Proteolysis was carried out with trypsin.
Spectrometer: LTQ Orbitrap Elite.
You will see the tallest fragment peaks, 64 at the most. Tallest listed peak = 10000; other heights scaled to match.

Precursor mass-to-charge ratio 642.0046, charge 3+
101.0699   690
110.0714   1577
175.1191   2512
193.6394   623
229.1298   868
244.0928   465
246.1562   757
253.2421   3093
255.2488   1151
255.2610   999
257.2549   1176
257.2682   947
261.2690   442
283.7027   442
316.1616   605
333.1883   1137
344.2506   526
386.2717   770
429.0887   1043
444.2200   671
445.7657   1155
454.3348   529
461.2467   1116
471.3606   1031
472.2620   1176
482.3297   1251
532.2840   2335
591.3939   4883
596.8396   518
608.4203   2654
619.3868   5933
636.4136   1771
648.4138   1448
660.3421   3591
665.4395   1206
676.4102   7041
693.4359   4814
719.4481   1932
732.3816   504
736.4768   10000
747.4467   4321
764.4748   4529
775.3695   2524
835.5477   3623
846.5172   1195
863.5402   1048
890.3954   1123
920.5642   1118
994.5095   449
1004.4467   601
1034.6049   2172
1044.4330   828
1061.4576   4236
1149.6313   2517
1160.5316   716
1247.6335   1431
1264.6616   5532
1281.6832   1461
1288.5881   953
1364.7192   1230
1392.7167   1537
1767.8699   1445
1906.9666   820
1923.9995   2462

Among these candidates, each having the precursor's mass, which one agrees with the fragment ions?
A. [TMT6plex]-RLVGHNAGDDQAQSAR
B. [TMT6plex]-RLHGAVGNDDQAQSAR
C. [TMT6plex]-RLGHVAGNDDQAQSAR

Best fit: B
Ion types: b and y; matched: 15 for A, 24 for B and 20 for C.

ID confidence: 99%
Interpreted peaks:
y1	175.1191
y2	246.1562
y3	333.1883
y4	461.2467
y5	532.2840
y6	660.3421
y7	775.3695
y8	890.3954
y9	1004.4467
y10	1061.4576
y11	1160.5316
y13	1288.5881
b1	386.2717
b1^2	193.6394
b3	636.4136
b4	693.4359
b5	764.4748
b6	863.5402
b7	920.5642
b8	1034.6049
b9	1149.6313
b10	1264.6616
b11	1392.7167
b12^2	732.3816
y2-NH3	229.1298
y3-NH3	316.1616
y4-NH3	444.2200
y10-NH3	1044.4330
b2-NH3	482.3297
b3-NH3	619.3868
b4-NH3	676.4102
b5-NH3	747.4467
b6-NH3	846.5172
b10-NH3	1247.6335
a2	471.3606
a3	608.4203
a4	665.4395
a5	736.4768
a6	835.5477
a11	1364.7192
precursor	1923.9995
int(DQ)	244.0928
imm. Q	101.0699
imm. H	110.0714